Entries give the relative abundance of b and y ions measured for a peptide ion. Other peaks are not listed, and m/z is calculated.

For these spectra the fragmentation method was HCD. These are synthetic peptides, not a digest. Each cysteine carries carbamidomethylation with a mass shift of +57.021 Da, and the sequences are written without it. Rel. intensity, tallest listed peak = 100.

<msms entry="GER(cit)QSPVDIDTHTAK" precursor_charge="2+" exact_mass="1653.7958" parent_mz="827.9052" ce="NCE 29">
<mz_values>187.071 218.150 319.198 344.156 456.257 472.215 557.304 559.247 592.301 656.331 672.331 785.415 900.442 999.511 1096.563 1183.595 1311.654</mz_values>
<intensity_values>15 3 3 16 5 3 9 4 3 3 15 18 18 4 100 59 15</intensity_values>
<ann>"b2" "y2" "y3" "b3" "y4" "b4" "y5" "b5" "y11²⁺" "y12²⁺" "y6" "y7" "y8" "y9" "y10" "y11" "y12"</ann>
</msms>

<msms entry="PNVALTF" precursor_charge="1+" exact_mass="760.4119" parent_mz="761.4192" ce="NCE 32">
<mz_values>212.103 267.134 311.171 382.208 495.293 596.340</mz_values>
<intensity_values>100 6 100 97 25 7</intensity_values>
<ann>"b2" "y2" "b3" "b4" "b5" "b6"</ann>
</msms>

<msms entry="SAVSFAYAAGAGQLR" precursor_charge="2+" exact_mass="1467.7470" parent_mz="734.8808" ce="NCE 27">
<mz_values>159.076 175.119 258.145 288.203 345.177 416.262 473.283 492.245 544.320 563.282 601.342 672.379 743.416 797.383 868.420 906.479 925.441 977.516 1124.585 1211.617 1310.685</mz_values>
<intensity_values>13 5 16 5 11 4 20 5 14 14 68 64 78 4 3 100 2 82 31 44 3</intensity_values>
<ann>"b2" "y1" "b3" "y2" "b4" "y3" "y4" "b5" "y5" "b6" "y6" "y7" "y8" "b8" "b9" "y9" "b10" "y10" "y11" "y12" "y13"</ann>
</msms>

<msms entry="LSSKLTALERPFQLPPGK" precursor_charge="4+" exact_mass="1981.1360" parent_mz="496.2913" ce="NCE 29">
<mz_values>147.113 199.624 201.123 204.134 301.187 351.213 398.240 416.250 442.255 491.280 511.324 520.306 529.334 565.670 584.827 594.681 612.684 623.691 630.382 641.369 672.388 676.888 701.419 727.412 736.417 783.954 792.959 848.001 883.504</mz_values>
<intensity_values>8 7 9 3 20 2 68 8 2 5 8 4 5 10 21 20 6 100 5 20 13 18 8 37 33 28 5 2 2</intensity_values>
<ann>"y1" "y4²⁺" "b2" "y2" "y3" "b7²⁺" "y4" "b4" "y8²⁺" "b13³⁺" "y5" "y9²⁺" "b5" "y15³⁺" "y10²⁺" "y16³⁺" "b17³⁺" "y17³⁺" "b6" "y11²⁺" "b12²⁺" "y12²⁺" "b7" "y13²⁺" "b13²⁺" "y14²⁺" "b14²⁺" "y15²⁺" "y8"</ann>
</msms>

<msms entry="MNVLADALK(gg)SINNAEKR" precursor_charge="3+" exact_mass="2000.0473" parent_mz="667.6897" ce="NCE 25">
<mz_values>175.119 246.091 303.214 345.159 458.243 466.251 529.280 587.320 617.337 643.862 679.381 731.379 736.894 772.413 828.955 844.464 878.489 931.496 935.511</mz_values>
<intensity_values>2 51 3 31 5 1 2 4 1 4 10 4 25 82 100 1 59 4 27</intensity_values>
<ann>"y1" "b2" "y2" "b3" "b4" "y8²⁺" "b5" "y9²⁺" "y5" "y10²⁺" "y11²⁺" "y6" "y12²⁺" "y13²⁺" "y14²⁺" "y7" "y15²⁺" "y8" "y16²⁺"</ann>
</msms>